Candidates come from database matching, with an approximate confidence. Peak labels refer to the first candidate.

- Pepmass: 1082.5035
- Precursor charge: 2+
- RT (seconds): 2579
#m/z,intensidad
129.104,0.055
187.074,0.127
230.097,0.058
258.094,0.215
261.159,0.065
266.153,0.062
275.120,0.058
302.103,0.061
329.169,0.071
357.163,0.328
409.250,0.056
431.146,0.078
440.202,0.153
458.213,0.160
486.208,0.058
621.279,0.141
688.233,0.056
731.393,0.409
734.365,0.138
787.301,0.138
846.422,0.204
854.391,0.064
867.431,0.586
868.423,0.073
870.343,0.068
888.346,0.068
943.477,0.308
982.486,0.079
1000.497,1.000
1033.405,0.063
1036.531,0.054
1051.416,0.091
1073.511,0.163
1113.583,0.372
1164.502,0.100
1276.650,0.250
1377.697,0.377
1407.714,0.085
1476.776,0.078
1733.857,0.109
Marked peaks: y3 +YVK = 409.250; y7 = 731.393; y8 +N(+0.98) = 846.422; y9 +P = 943.477; y10 +G = 1000.497; y11 +I = 1113.583; y12 +Y = 1276.650; y13 +T = 1377.697; y14 +V = 1476.776; y16 +PC(+57.02) = 1733.857; y16++ = 867.431; b3 +EDG = 302.103; b4 +E = 431.146; b6 +PC(+57.02) = 688.233; b7 +V = 787.301; b8 +T = 888.346; b9 +Y = 1051.416; b10 +I = 1164.502; y1-H2O = 129.104; b8-H2O = 870.343; b9-H2O = 1033.405; int(GE) = 187.074; int(PC(+57.02)-CO) = 230.097; int(PC(+57.02)) = 258.094; int(PC(+57.02)V) = 357.163; int(PC(+57.02)VT) = 458.213; int(EPC(+57.02)V) = 486.208; int(PC(+57.02)VTY) = 621.279; int(PC(+57.02)VTYI) = 734.365
Putative peptide: EDGEPC(+57.02)VTYIGPN(+0.98)GAGHYVK
P(correct): 99%
Runners-up: -
Elemental formula: C94H138N24O33S | Monoisotopic mass: 2162.9579 Da | Precursor mass error: +16.0 ppm | Matched intensity: 86% | Bond coverage: 11 of 19 | Observed mass: 2162.992 Da | Stretches of unproven order: E1-G3, P5-C6, G14-H17, Y18-K20

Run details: Sample details: material: bacterial cells; medium: meat simulation medium; time: exponential growth phase. The proteins were cleaved with trypsin. How were the spectra acquired? On Q Exactive HF-X, using HCD.